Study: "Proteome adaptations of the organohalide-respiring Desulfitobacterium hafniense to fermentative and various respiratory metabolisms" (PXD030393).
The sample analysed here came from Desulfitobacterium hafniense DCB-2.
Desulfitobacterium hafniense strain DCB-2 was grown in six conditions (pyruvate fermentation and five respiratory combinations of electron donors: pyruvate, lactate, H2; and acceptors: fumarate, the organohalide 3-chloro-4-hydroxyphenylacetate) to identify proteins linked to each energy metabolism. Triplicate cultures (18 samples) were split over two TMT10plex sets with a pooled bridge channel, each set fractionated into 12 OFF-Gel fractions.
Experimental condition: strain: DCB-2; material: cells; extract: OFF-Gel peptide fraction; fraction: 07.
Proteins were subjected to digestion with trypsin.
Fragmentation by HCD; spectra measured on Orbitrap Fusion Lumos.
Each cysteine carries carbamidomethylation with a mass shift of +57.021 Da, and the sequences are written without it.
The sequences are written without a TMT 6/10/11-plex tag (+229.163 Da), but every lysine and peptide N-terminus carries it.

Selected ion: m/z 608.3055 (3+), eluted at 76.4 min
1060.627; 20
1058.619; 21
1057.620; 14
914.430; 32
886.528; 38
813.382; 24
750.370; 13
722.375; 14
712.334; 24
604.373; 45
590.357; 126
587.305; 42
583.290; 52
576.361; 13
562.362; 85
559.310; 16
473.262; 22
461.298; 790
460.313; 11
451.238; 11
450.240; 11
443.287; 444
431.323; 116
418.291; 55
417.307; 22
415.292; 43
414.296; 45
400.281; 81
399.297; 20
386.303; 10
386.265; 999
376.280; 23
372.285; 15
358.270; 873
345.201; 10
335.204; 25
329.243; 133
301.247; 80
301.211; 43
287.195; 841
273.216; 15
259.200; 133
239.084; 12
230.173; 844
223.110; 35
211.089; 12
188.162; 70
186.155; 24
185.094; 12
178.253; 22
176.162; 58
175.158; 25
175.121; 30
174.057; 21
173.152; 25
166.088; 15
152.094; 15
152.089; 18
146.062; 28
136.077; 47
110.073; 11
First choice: ALW[Trp->Kynurenin]M[Oxidation]SATTEGTSYR (tentative, 40%); alternatively anything else (tentative, 60%)
Marked peaks:
ion	m/z
imm Y	136.08
y1	175.12
cleaved tag	230.17
a1	273.22
b1	301.21
a2	386.30
b2	414.30
y5	583.29
b3	604.37
y6	712.33
y7	813.38
y8	914.43